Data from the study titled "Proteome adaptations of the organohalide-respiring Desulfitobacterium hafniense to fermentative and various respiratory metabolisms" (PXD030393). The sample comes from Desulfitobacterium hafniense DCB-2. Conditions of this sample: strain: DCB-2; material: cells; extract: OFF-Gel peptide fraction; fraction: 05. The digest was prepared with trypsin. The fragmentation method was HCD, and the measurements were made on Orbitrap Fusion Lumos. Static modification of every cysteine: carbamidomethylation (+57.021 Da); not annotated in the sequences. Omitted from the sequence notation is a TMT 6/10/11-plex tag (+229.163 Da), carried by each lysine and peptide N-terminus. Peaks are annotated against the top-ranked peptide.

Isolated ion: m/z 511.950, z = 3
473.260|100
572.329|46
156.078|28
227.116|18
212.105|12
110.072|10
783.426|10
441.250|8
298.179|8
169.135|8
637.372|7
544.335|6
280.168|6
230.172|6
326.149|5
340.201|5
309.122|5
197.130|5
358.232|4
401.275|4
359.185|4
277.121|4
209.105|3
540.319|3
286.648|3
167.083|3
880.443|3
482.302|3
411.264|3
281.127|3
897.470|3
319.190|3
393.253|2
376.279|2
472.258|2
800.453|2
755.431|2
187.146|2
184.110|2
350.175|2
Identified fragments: {"156.078": "y1", "227.116": "y2", "340.201": "y3", "441.250": "y4", "540.319": "y5", "637.372": "y6", "319.190": "y6 2+", "358.232": "b2", "473.260": "b3", "572.329": "b4", "783.426": "b6", "897.470": "b7", "209.105": "y2-H2O", "880.443": "b7-NH3", "544.335": "a4", "755.431": "a6", "169.135": "int VP-CO", "184.110": "int PN-CO", "197.130": "int VP", "212.105": "int PN", "280.168": "int PVT-H2O", "298.179": "int PVT", "326.149": "int PNN", "411.264": "int PVTI", "482.302": "int PVTIA", "110.072": "imm. H", "230.172": "whole tag"}
Proposed peptide: GADVPNNPVTIAH (99%)
Elemental formula: C64[13C]4H109N18[15N]O21
Explained intensity: 89%
Cleavages seen: 10 of 12
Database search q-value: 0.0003
Observed mass: 1532.828 Da
Cleavage: one end was not made by the enzyme